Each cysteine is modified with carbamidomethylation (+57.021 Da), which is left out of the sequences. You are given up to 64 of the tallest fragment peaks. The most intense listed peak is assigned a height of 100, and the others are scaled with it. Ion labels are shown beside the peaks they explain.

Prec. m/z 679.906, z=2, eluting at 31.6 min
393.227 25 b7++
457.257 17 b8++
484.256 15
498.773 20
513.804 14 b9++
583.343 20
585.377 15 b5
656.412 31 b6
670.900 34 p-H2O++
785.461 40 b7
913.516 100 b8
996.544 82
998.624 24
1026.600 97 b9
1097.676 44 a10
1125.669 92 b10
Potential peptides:
1. RTLTLAEQLVSK	almost certain, 99%
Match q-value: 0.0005

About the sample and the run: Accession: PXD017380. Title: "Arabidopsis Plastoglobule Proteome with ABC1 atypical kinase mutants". Sample species: Arabidopsis thaliana. Experimental condition: strain: Col-0; time: 2.5 weeks growth; medium: soil, 16 hour photoperiod. The digest was prepared with trypsin. Which instrument? Q Exactive.